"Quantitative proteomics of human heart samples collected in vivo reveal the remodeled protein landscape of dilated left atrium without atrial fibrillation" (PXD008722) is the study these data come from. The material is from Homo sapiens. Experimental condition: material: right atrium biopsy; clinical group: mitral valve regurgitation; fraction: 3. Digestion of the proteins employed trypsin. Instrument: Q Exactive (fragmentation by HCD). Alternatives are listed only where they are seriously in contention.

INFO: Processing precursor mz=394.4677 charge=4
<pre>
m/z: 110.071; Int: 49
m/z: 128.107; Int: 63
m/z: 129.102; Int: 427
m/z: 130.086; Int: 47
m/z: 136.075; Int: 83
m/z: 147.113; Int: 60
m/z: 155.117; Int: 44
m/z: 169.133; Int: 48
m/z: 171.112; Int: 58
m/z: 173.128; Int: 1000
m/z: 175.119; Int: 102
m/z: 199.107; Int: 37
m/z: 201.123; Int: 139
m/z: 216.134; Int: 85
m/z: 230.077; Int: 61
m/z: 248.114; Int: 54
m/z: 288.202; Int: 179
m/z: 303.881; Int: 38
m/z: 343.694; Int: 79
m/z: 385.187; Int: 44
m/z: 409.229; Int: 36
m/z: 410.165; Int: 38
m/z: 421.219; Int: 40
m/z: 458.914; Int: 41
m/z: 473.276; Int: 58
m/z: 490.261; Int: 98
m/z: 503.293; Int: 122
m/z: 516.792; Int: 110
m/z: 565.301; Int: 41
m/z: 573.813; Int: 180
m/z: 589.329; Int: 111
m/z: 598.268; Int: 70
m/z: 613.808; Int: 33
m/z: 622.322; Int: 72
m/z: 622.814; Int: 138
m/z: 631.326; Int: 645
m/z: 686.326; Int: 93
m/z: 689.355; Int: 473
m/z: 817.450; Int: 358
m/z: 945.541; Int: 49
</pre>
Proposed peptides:
1. LSIDNSKKGESQLR | very strong
Calculated monoisotopic mass: 1573.8424 Da
Matched intensity: 71%
Cleavages seen: 10 of 13
Protein's organism: Homo sapiens
Observed mass: 1573.842 Da
Order not fixed by the main ion series: L1-S2, G9-E10, S11-Q12
Assignments:
173.13 → a2
631.33 → y11^2
689.36 → y6
817.45 → y7
573.81 → y10^2
288.20 → y2
201.12 → b2
622.81 → y11-NH3^2
503.29 → y4
516.79 → y9^2
175.12 → y1
216.13 → internal SK
622.32 → y11-H2O^2
230.08 → internal DN
473.28 → y8^2
945.54 → y8
565.30 → y10-NH3^2
458.91 → y12^3
421.22 → y11^3
409.23 → y7^2